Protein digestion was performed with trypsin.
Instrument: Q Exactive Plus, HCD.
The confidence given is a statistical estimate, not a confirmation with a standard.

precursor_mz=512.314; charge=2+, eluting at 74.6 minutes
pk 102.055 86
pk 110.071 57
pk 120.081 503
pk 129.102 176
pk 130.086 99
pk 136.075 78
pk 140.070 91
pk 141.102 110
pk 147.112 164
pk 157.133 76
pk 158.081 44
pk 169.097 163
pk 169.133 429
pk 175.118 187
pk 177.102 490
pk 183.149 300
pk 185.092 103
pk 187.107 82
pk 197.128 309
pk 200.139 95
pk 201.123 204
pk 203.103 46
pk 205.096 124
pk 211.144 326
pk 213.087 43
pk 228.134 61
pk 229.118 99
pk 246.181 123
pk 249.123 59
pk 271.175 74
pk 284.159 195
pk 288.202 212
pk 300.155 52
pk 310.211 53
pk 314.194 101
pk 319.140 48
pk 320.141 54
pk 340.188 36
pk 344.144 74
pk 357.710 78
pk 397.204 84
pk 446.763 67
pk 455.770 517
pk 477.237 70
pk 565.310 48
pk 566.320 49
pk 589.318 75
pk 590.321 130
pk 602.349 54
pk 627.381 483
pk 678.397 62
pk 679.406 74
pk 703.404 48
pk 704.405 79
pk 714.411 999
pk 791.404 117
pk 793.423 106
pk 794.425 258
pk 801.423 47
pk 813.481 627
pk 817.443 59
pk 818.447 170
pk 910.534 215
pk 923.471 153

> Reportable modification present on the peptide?
Nope.

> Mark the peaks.
imm E 102.06
int. VS-H2O 169.10
int. PV-CO 169.13
y1 175.12
a2 183.15
int. SP 185.09
int. VS 187.11
int. PV 197.13
b2 211.14
y2-NH3 271.18
int. PVS 284.16
y2 288.20
b3 310.21
y5²⁺ 314.19
int. PLE 340.19
y6²⁺ 357.71
y8-H2O²⁺ 446.76
y8²⁺ 455.77
y5 627.38
y6 714.41
y7 813.48
y8 910.53

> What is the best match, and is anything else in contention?
LPVSPLEIR (99%)